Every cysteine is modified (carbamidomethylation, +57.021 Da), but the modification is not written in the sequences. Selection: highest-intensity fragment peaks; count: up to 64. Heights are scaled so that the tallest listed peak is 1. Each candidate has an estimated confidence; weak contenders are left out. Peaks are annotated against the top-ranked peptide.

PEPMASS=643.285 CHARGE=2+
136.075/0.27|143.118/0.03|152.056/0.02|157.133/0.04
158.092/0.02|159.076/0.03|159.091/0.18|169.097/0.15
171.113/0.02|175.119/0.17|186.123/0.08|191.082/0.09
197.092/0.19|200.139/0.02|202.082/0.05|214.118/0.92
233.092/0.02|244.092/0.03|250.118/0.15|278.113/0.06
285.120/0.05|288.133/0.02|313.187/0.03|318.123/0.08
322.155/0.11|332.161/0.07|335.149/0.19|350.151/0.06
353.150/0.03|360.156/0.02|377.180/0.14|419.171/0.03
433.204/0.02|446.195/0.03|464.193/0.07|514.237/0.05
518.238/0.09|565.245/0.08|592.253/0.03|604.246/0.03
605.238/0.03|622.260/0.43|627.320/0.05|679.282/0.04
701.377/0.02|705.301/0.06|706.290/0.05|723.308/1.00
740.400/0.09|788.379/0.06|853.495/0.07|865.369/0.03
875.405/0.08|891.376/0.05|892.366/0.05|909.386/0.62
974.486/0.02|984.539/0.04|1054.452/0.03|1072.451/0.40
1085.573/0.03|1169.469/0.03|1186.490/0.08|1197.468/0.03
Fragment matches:
175.119,y1+ +R
335.149,y2+ +C
464.193,y3+ +E
622.260,y5+ +GT
723.308,y6+ +T
909.386,y7+ +W
1072.451,y8+ +Y
1186.490,y9+ +N
214.118,b2+ +VN
377.180,b3+ +Y
158.092,y1-NH3+
318.123,y2-NH3+
604.246,y5-H2O+
605.238,y5-NH3+
705.301,y6-H2O+
353.150,y6-H2O++
891.376,y7-H2O+
892.366,y7-NH3+
446.195,y7-H2O++
1169.469,y9-NH3+
197.092,b2-NH3+
360.156,b3-NH3+
186.123,a2+
159.076,TG internal
250.118,NY-CO internal
278.113,NY internal
288.133,WT internal
322.155,YW-CO internal
350.151,YW internal
136.075,Imm-Y
159.091,Imm-W
Ranked matches:
- VNYWTGTECR, very high
Modified residues: only the fixed ones
Formula: C55H80N16O18S
Monoisotopic mass: 1284.5557 Da
Intensity explained: 78%
Protein's organism: Cupriavidus metallidurans
Precursor neutral mass: 1284.555 Da
Residues whose order the peaks leave open: G6-T7

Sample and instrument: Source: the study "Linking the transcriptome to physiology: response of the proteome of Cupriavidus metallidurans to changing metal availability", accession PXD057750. Species of origin: Cupriavidus metallidurans CH34. Conditions of this sample: medium: Tris-buffered mineral salt medium with sodium gluconate. Enzyme: trypsin. Which instrument and fragmentation? Orbitrap Exploris 480 and HCD.